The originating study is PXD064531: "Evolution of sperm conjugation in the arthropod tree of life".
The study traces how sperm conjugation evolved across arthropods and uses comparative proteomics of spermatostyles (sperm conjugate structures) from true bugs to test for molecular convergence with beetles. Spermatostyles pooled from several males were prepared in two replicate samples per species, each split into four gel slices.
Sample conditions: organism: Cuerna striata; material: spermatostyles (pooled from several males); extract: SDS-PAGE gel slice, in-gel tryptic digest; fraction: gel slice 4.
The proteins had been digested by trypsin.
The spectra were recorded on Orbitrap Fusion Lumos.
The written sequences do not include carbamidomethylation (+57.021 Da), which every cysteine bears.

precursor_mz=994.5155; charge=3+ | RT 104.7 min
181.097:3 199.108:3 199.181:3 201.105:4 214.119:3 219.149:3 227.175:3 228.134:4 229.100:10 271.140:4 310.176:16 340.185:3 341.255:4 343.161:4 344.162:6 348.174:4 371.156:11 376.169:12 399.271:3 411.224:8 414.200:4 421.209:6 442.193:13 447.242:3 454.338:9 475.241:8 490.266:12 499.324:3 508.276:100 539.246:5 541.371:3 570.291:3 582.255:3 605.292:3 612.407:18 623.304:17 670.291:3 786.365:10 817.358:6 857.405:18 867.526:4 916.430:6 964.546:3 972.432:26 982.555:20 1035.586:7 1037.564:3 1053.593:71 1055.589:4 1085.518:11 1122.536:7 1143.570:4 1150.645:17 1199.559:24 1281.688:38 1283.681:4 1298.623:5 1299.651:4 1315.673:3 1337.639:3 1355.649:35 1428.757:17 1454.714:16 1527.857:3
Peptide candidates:
#1 KVIISAPSADAPMFVVGVNLDAYDPTYK [0.99]
Modifications: none
Molecular formula: C137H213N31O41S
Calculated mass: 2980.5256 Da
Precursor mass error: -0.3 ppm
Share of listed intensity explained: 88%
Backbone bonds with an ion: 22 of 27
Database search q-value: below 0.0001
Neutral mass: 2980.525 Da
Explained peaks: 508.276 (y4) | 1053.593 (b11) | 1281.688 (b13) | 1355.649 (y12) | 972.432 (y8) | 1199.559 (y10) | 982.555 (b10) | 857.405 (y7) | 612.407 (b6) | 623.304 (y5) | 1150.645 (b12) | 1428.757 (b14) | 1454.714 (y13) | 310.176 (y2) | 442.193 (PSADA internal) | 490.266 (y4-H2O) | 376.169 (PMF internal) | 1085.518 (y9) | 371.156 (PSAD internal) | 786.365 (y6) | 229.100 (PM internal) | 454.338 (b4) | 411.224 (y3) | 475.241 (PMFV internal) | 1035.586 (b11-H2O) | 1298.623 (y11) | 539.246 (PSADAP internal) | 228.134 (NL internal) | 271.140 (GVN internal) | 201.105 (PM-CO internal) | 414.200 (NLDA internal) | 341.255 (b3) | 867.526 (b9) | 343.161 (NLD internal) | 227.175 (II internal) | 199.108 (PT internal) | 199.181 (II-CO internal) | 541.371 (b5) | 605.292 (y5-H2O) | 1337.639 (y12-H2O) | 181.097 (PT-H2O internal) | 964.546 (b10-H2O) | 214.119 (VN internal)